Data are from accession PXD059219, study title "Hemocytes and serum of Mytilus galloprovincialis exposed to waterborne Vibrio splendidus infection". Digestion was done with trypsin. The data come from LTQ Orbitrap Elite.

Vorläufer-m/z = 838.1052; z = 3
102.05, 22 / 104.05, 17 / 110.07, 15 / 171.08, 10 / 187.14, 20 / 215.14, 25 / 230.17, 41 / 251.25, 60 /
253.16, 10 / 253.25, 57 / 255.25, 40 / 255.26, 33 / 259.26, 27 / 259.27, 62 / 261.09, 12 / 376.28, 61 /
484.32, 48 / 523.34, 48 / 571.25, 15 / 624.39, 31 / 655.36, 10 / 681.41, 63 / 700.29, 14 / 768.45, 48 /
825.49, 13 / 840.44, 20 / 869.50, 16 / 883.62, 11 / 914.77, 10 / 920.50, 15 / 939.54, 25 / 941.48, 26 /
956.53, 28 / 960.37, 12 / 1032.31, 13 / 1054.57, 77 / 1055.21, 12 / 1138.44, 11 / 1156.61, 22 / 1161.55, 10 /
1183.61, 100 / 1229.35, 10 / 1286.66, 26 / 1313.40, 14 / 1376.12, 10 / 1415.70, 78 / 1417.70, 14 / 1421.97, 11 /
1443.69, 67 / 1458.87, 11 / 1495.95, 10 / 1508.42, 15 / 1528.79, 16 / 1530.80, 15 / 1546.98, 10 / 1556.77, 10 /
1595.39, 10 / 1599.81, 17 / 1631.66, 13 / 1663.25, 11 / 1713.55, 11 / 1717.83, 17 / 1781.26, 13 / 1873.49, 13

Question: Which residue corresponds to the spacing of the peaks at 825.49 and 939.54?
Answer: Taking the difference yields 114.05, in agreement with asparagine (N), residue mass 114.04.

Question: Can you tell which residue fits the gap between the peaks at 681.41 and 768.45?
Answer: The peaks are 87.04 apart, matching serine (S) with residue mass 87.03.

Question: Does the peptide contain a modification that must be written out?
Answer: Yes, record a TMT 6/10/11-plex tag on K20.

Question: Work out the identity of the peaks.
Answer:
y1: 376.28
y2: 523.34
y3: 624.39
y4: 681.41
y5: 768.45
y6: 869.50
y7: 956.53
b2: 215.14
b4: 484.32
b7: 825.49
b8: 939.54
b9: 1054.57
b10: 1183.61
b12: 1443.69
b13: 1556.77
a2: 187.14
a12: 1415.70
a13: 1528.79
internal EM: 261.09
internal PPFND: 571.25
internal PPFNDE: 700.29
immonium E: 102.05
immonium M: 104.05
tag ion: 230.17

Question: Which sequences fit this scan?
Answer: {"ITIRPPFNDEMELSTSGTFK[+229.1629]": "99%"}

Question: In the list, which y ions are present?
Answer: y1, y2, y3, y4, y5, y6 and y7.